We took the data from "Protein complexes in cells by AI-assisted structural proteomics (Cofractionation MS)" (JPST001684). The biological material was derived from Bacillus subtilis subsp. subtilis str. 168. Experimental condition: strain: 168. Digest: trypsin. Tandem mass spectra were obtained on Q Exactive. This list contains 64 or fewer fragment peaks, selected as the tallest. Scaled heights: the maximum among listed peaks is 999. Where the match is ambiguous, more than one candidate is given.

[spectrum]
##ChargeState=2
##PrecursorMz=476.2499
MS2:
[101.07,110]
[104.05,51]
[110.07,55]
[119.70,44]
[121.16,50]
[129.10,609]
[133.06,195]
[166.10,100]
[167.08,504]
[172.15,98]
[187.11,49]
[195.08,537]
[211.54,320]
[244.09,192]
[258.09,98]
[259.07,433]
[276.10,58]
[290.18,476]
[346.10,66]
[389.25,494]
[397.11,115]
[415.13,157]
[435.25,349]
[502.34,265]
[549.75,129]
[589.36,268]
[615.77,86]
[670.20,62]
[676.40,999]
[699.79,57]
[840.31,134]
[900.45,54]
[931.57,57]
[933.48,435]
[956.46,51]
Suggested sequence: QM(ox)SSLVTR(me)
Match probability: 0.90
Lower-ranked matches: nothing close
Molecular formula: C38H70N12O14S
Monoisotopic mass: 950.4855 Da
Explained intensity: 43%
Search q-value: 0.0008
Protein match: Dihydrolipoyl dehydrogenase (pdhD, P21880)
Location: 218-225
Organism: Bacillus subtilis
Observed mass: 950.485 Da
Stretches of unproven order: Q1-M2, T7-R8
What each peak is: y(2) at 290.18; y(3) at 389.25; y(4) at 502.34; y(5) at 589.36; y(6) at 676.40; b(2) at 276.10; b(2)-H2O at 258.09; b(2)-NH3 at 259.07; b(3)-NH3 at 346.10; a(1) at 101.07; immonium M at 104.05